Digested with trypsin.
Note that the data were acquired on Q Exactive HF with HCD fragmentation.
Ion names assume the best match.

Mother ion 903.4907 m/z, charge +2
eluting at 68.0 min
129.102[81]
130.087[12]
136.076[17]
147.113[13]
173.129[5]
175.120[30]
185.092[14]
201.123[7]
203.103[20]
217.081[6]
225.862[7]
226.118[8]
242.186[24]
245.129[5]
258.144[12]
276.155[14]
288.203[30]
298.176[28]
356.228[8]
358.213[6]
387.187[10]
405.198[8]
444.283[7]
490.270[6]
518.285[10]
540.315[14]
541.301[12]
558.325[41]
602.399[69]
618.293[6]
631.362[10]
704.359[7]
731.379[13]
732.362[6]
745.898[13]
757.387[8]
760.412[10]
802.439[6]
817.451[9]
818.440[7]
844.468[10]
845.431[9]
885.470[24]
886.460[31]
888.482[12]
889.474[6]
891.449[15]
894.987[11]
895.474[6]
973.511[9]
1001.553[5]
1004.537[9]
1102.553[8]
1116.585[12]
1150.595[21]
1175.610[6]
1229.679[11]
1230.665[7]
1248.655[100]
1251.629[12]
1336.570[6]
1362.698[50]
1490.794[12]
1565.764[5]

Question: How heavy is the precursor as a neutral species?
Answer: The expression (m/z − 1.00728) × 2 evaluates to 1804.967 Da.

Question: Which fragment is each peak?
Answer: 147.113: y1 +K, 276.155: y2 +E, 405.198: y3 +E, 518.285: y4 +L, 631.362: y5 +L, 760.412: y6 +E, 891.449: y7 +M, 1004.537: y8 +L, 1248.655: y10 +PF, 1362.698: y11 +N, 1490.794: y12 +K, 745.898: y12++, 203.103: b2 +TT, 444.283: b4 +IK, 558.325: b5 +N, 802.439: b7 +PF, 1175.610: b10 +LME, 129.102: y1-H2O, 130.087: y1-NH3, 258.144: y2-H2O, 387.187: y3-H2O, 185.092: b2-H2O, 298.176: b3-H2O, 540.315: b5-H2O, 541.301: b5-NH3, 894.987: prec-NH3++, 242.186: int IK, 245.129: int PF, 356.228: int IKN, 358.213: int PFL, 618.293: int PFLME, 731.379: int PFLMEL

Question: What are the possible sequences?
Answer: {"TTIKNPFLMELLEEK": 0.99}

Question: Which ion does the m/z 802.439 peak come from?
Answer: The m/z 802.439 peak is b7, meaning the first 7 residues (TTIKNPF), charge 1+.

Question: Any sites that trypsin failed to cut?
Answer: Cleavage was missed after K4, for a total of 1.

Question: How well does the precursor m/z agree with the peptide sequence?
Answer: Compared with the calculated m/z (903.4895), the error amounts to +1.3 ppm.

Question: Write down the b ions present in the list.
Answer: b2, b4, b5, b7 and b10.